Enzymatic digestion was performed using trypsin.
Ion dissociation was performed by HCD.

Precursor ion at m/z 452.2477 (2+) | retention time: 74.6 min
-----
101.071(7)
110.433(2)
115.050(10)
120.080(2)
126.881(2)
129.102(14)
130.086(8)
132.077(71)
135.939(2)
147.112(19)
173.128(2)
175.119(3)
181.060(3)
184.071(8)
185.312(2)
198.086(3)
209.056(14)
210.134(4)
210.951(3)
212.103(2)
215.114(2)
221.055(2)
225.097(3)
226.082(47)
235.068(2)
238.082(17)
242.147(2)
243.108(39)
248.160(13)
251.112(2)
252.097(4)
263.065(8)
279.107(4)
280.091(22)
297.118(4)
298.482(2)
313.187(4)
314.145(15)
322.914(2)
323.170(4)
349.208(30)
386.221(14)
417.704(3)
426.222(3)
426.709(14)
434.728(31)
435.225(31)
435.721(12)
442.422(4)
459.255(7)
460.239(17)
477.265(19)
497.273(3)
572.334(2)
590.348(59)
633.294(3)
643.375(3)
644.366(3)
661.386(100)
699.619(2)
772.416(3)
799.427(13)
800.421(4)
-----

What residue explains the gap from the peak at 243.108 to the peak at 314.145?
Subtraction gives 71.037, which matches the residue mass of alanine (A) (71.037).

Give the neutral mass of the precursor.
902.481 Da, calculated as (m/z − 1.00728) × 2.

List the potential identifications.
NQALQTTK (99%)

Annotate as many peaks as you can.
101.071 -> immonium Q, 129.102 -> y1-H2O, 130.086 -> y1-NH3, 147.112 -> y1, 215.114 -> a2, 225.097 -> b2-H2O, 226.082 -> b2-NH3, 242.147 -> int LQ, 243.108 -> b2, 248.160 -> y2, 297.118 -> b3-NH3, 313.187 -> int QAL, 314.145 -> b3, 349.208 -> y3, 386.221 -> y7-H2O(2+), 459.255 -> y4-H2O, 460.239 -> y4-NH3, 477.265 -> y4, 572.334 -> y5-H2O, 590.348 -> y5, 643.375 -> y6-H2O, 661.386 -> y6, 772.416 -> y7-NH3